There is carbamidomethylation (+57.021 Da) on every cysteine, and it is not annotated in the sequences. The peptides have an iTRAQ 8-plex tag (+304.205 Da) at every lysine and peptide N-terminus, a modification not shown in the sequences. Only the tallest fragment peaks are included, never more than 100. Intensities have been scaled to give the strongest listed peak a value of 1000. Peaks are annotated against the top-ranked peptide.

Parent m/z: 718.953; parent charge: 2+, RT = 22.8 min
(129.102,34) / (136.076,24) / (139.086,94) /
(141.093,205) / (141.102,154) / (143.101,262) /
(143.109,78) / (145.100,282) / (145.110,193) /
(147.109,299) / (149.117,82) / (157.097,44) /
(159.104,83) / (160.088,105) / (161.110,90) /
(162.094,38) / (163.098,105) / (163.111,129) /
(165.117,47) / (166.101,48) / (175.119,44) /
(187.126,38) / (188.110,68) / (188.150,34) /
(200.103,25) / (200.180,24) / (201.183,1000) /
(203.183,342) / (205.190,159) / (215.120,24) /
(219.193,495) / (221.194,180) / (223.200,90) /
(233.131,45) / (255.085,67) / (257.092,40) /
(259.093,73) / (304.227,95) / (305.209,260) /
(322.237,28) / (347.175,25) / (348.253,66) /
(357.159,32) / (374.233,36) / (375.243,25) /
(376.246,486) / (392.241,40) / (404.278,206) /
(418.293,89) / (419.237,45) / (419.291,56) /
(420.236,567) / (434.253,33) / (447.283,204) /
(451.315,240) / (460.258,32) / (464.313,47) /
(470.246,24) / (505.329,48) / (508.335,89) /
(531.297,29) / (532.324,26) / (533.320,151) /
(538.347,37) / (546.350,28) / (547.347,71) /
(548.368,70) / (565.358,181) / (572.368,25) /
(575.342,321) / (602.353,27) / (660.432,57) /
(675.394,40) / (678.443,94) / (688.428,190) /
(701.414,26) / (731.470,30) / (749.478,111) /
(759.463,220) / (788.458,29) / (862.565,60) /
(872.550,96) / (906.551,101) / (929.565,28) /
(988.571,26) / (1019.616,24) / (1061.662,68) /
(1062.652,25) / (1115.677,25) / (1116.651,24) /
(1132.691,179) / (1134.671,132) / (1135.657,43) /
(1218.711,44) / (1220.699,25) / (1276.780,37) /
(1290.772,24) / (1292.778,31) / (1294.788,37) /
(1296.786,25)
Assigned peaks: 451.315 [y1 +K] | 508.335 [y2 +G] | 565.358 [y3 +G] | 678.443 [y4 +L] | 749.478 [y5 +A] | 375.243 [y5²⁺] | 862.565 [y6 +L] | 1061.662 [y8 +AQ] | 376.246 [b1 +A] | 447.283 [b2 +A] | 575.342 [b3 +Q] | 688.428 [b4 +L] | 759.463 [b5 +A] | 872.550 [b6 +L] | 929.565 [b7 +G] | 660.432 [y4-H2O] | 348.253 [a1] | 419.291 [a2] | 547.347 [a3] | 731.470 [a5] | 305.209 [tag ion]
Possible sequences:
1) AAQLALGGK	0.99
PTMs: only the fixed ones
Chemical formula: C50[13C]14H113N17[15N]2O17
Calculated mass: 1435.8972 Da
Bonds covered: 8 of 8
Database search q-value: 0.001
Protein match: Transketolase, central region (MAE_41400, B0JR93)
Position in protein: 285-293
Taxon: Microcystis aeruginosa
Neutral mass: 1435.891 Da
Residues whose order the peaks leave open: none

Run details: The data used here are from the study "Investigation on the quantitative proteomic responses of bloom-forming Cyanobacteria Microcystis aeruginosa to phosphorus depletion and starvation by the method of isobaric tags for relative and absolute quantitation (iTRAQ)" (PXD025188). Material from Microcystis aeruginosa was analysed. Sample details: strain: FACHB-905; material: cells; medium: BG-11 with varied phosphorus; time: 7 days; mixed conditions: phosphorus 5.4 mg/L (2 replicates), 0.054 mg/L (3 replicates), 0 mg/L (3 replicates); fraction: SCX fraction 7. The protease used was trypsin. The measurements used Q Exactive HF as the mass spectrometer and HCD for fragmentation.